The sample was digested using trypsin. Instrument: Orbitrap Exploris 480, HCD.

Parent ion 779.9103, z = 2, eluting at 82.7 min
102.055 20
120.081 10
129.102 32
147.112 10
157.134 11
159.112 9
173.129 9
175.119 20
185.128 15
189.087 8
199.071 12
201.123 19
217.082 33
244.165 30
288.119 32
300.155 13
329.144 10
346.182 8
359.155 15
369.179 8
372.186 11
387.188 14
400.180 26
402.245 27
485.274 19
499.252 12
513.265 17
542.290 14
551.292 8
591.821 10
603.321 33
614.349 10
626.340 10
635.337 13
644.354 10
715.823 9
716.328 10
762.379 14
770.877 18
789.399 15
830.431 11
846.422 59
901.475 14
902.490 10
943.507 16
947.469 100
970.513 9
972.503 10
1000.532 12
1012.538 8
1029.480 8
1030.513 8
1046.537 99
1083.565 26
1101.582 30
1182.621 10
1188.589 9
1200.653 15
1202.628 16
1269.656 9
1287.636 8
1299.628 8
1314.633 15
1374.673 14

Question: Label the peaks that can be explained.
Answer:
157.134 → a2
175.119 → y1
185.128 → b2
329.144 → int GDGV
346.182 → y3
372.186 → int GTVN
485.274 → a6
513.265 → b6
603.321 → y6
789.399 → y7
846.422 → y8
947.469 → y9
1046.537 → y10
1202.628 → y12
1374.673 → y14

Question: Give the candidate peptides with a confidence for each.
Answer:
- IAGDGVVTGWGTVNGR [highly likely]

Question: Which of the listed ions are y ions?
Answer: y1, y3, y6, y7, y8, y9, y10, y12 and y14.